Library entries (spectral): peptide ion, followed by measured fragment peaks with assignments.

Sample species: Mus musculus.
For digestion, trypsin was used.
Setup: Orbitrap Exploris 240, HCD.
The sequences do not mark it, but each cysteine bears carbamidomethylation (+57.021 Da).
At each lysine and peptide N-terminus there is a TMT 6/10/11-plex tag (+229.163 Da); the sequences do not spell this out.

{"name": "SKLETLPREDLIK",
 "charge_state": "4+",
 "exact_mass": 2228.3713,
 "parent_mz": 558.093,
 "peak_list": [[691.412,100],[543.310,70,"b10^3"],[602.435,54,"y3"],[376.270,47,"y1"],[691.079,42],[230.166,41,"whole tag"],[509.313,37,"b5^2"],[565.854,36,"b6^2"],[489.352,33,"y2"],[958.052,33],[458.790,24,"b4^2"],[667.400,20],[806.450,19,"b10-NH3^2 iso1"],[814.461,19,"b10^2"],[957.051,18],[657.393,16,"y9^2"],[551.857,15],[805.949,14,"b10-NH3^2"],[846.499,14,"y5"],[735.900,13],[519.315,12],[717.458,12,"y4"],[237.131,10],[481.196,10],[685.739,10],[323.731,9],[461.956,8,"b8^3"],[683.916,8,"b8-NH3^2"],[735.401,8],[922.535,8],[624.702,8],[550.328,8,"y7^2"],[487.300,7],[495.316,7],[685.407,7],[949.537,7],[444.793,7],[778.956,6,"y11^2 iso1"],[778.454,6,"y11^2"],[500.308,6,"b5-H2O^2"],[721.913,6,"y10^2"],[871.002,6,"b11^2"],[380.272,6],[638.724,6],[511.306,6],[495.637,6],[949.041,5],[677.071,5],[1082.622,5,"y7-NH3"],[337.728,5,"b2^2"],[928.040,5],[510.977,5],[188.157,5],[110.070,5],[212.136,5],[553.840,4,"precursor-NH3^4"],[581.003,4,"b11^3"],[985.571,4,"y6-NH3"],[394.268,4,"b3^2"],[701.078,4],[1130.699,4,"b6"],[317.198,4,"b1"],[619.034,4],[228.104,4]]}
Certainty: 99%

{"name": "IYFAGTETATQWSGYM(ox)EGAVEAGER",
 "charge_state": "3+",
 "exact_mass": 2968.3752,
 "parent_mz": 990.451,
 "peak_list": [[724.411,100,"b4"],[1011.518,91,"b7"],[781.432,90,"b5"],[653.376,86,"b3"],[788.376,84,"y8"],[159.089,83,"imm W"],[1307.564,81,"y13-CH4SO"],[1220.533,71,"y12-CH4SO"],[882.478,71,"b6"],[432.214,64,"y4"],[506.310,57,"b2"],[917.417,54,"y9"],[1112.564,51,"b8"],[561.254,50,"y5"],[538.777,48],[1000.453,42,"y10-CH4SO"],[175.116,41,"y1"],[1493.640,39,"y14-CH4SO"],[343.249,38,"b1"],[660.321,36,"y6"],[1183.600,32,"b9"],[864.467,32,"b6-H2O"],[230.167,31,"whole tag"],[497.258,30],[136.074,27,"imm Y"],[361.178,27,"y3"],[230.110,26,"internal TQ"],[1284.650,24,"b10"],[547.782,23],[213.084,22],[1094.554,22,"b8-H2O"],[1163.512,21,"y11-CH4SO"],[432.738,20],[1266.636,20,"b10-H2O"],[899.407,19,"y9-H2O"],[1371.561,19,"y13"],[731.356,17,"y7"],[1412.706,16,"b11"],[854.484,16,"a6"],[625.381,16,"a3"],[993.510,15,"b7-H2O"],[983.526,14,"a7"],[315.254,14,"a1"],[173.090,14,"internal TA"],[195.073,14],[1284.532,14,"y12"],[556.786,13],[1165.597,13,"b9-H2O"],[1064.450,13,"y10"],[256.125,13],[1068.535,13],[212.100,13,"internal TQ-H2O"],[314.130,12],[120.079,12,"imm F"],[415.187,12,"y4-NH3"],[441.744,12],[344.151,10,"y3-NH3"],[1301.673,10],[418.741,10],[145.095,10,"internal TA-CO"],[838.447,10],[583.300,9],[362.710,9],[1084.573,9,"a8"]]}
Certainty: 99%